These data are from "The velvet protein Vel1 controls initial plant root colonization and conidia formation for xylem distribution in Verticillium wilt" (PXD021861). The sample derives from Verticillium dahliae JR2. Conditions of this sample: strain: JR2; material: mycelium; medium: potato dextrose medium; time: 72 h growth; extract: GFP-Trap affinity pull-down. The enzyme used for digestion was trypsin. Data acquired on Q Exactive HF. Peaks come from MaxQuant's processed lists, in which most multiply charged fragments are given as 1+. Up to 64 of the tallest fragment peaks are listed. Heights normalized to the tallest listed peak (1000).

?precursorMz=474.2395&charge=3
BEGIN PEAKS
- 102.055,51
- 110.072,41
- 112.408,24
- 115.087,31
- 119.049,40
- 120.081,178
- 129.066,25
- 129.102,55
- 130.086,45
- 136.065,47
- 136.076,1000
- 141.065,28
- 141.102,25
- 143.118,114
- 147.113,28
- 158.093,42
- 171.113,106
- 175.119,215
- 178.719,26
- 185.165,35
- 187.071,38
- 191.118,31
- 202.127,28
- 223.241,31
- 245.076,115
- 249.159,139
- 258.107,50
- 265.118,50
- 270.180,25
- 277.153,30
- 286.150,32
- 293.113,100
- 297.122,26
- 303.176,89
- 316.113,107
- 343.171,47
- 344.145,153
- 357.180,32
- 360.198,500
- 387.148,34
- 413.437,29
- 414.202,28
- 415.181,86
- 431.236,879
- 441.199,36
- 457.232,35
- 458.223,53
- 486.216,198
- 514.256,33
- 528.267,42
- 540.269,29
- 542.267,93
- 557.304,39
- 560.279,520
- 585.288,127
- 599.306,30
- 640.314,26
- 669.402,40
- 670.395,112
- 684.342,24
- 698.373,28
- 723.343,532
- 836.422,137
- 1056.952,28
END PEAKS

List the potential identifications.
VAADEVLYEAGGAR
Estimated probability: 99%

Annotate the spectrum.
E immonium 102.055; internal AG 129.066; Y immonium 136.076; a2 143.118; y1-NH3 158.093; b2 171.113; y1 175.119; internal AD 187.071; internal DE 245.076; internal LY-CO 249.159; internal AAD 258.107; internal YE-CO 265.118; internal LY 277.153; y3-NH3 286.150; internal YE 293.113; y3 303.176; internal ADE 316.113; y4-NH3 343.171; internal DEV 344.145; b4 357.180; y4 360.198; internal AADE 387.148; internal ADEV 415.181; y5 431.236; internal DEVL 457.232; a5 458.223; b5 486.216; y6-H2O 542.267; y6 560.279; b6 585.288; b7 698.373; y7 723.343; y8 836.422